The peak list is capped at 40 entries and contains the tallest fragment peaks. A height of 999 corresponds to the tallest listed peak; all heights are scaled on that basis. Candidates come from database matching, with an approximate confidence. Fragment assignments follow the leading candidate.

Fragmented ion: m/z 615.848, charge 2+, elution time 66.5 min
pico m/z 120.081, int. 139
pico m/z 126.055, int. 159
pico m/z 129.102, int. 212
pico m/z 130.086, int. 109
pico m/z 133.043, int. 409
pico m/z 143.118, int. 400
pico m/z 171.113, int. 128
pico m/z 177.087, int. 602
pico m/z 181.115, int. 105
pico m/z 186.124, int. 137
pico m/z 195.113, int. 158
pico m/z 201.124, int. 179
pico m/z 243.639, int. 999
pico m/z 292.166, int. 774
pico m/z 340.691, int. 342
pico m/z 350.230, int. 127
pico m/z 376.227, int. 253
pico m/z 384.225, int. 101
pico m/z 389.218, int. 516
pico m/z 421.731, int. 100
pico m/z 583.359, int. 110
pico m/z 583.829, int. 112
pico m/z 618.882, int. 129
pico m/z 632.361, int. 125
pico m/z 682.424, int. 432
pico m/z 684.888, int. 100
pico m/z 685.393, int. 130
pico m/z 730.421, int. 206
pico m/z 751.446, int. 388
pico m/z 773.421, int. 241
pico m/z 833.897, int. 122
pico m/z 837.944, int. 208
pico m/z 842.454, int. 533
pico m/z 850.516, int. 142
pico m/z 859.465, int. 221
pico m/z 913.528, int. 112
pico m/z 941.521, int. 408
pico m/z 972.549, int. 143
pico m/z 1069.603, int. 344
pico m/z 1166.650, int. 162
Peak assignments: 177.087 (y2), 171.113 (b1), 583.359 (b6), 682.424 (b7), 842.454 (b8), 421.731 (b8++), 941.521 (b9), 143.118 (a1), 913.528 (a9), 133.043 (imm C(cam))
Top candidate: (cam)-IKAVGGVC(cam)VLSA
Reliability: 0.75
Not ruled out: IK(cam)AVGGVC(cam)VLSA 0.05; none of these 0.20
Precursor neutral mass: 1229.681 Da

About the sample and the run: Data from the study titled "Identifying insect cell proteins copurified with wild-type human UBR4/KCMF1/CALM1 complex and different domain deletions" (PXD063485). Biological source: Trichoplusia ni. Sample details: strain: High Five cells; material: purified recombinant human UBR4/KCMF1/CALM1 complex with copurified insect proteins; extract: HisTrap affinity and size-exclusion purification. Proteolytic enzyme: trypsin. For these measurements the instrument was Orbitrap Exploris 480 and fragmentation was done by HCD.